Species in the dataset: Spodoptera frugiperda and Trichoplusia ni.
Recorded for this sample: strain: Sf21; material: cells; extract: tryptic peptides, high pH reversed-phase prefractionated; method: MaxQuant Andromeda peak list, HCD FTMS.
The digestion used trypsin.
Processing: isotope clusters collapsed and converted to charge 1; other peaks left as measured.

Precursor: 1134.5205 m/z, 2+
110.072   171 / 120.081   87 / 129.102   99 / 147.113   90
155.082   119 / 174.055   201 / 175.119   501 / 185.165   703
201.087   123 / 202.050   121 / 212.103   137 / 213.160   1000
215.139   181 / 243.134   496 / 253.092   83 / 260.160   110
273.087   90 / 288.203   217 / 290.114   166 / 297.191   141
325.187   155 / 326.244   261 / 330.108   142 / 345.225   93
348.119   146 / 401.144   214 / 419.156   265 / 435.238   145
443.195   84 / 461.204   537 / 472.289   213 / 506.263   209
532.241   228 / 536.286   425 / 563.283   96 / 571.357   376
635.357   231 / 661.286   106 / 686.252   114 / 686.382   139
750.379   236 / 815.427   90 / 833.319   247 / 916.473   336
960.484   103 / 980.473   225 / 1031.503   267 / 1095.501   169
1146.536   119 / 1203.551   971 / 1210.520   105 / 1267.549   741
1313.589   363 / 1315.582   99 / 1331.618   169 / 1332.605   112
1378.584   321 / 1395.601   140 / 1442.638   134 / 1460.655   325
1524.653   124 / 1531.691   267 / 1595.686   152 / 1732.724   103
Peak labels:
213.16 b_2
1203.55 y_11-64
1267.55 y_11
185.17 a_2
461.20 int. LEW[+31.9898]
175.12 y_1
536.29 y_4
571.36 y_5-64
916.47 y_8-64
1460.66 y_13-64
1378.58 y_12-17
1031.50 y_9-64
1531.69 y_14-64
419.16 int. EW[+31.9898]A
326.24 b_3
750.38 y_6
635.36 y_5
532.24 int. LEW[+31.9898]A
980.47 y_8
288.20 y_2
401.14 int. EW[+31.9898]A-18
472.29 y_4-64
1095.50 y_9
1595.69 y_14
435.24 y_3
1395.60 y_12
686.38 y_6-64
1524.65 y_13
1210.52 y_10
815.43 y_7-64
443.20 int. LEW[+31.9898]-18
Suggested sequence: LVLEW[+31.9898]AEQGDDTEDVTM[+15.9949]LR, probability 90%
Modified residues: dioxidation on W5 and oxidation on M17
Monoisotopic mass: 2267.0264 Da
Mass error: +0.0 ppm
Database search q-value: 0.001
Precursor neutral mass: 2267.026 Da
Order taken from the database: L1-V2, E4-W5, T12-E13